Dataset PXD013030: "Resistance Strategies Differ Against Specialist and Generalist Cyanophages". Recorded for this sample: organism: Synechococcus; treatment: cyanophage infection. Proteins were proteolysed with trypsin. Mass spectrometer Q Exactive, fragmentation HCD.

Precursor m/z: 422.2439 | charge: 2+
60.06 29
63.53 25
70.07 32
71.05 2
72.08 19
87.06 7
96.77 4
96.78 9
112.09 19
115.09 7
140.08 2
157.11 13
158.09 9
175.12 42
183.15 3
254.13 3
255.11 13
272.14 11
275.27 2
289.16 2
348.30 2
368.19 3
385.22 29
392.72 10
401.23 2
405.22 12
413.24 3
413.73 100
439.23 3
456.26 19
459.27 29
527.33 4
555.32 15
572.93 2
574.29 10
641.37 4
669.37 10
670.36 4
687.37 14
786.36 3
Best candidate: RLDAVNR
Conf.: secure, 99%
Lower-ranked matches: none close
Theoretical neutral mass: 842.4722 Da; Precursor mass error: +1.2 ppm; Backbone bonds with an ion: 6 of 6; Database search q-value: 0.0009; Stretches of unproven order: none
Marked peaks: imm. V (72.08) | imm. N (87.06) | imm. R-NH3 (112.09) | y(1)-H2O (157.11) | y(1)-NH3 (158.09) | y(1) (175.12) | y(2)-NH3 (272.14) | y(2) (289.16) | b(3)-NH3 (368.19) | b(3) (385.22) | precursor-H2O++ (413.24) | precursor-NH3++ (413.73) | b(4)-NH3 (439.23) | b(4) (456.26) | y(4) (459.27) | a(5) (527.33) | b(5) (555.32) | y(5) (574.29) | a(6) (641.37) | b(6) (669.37) | y(6) (687.37)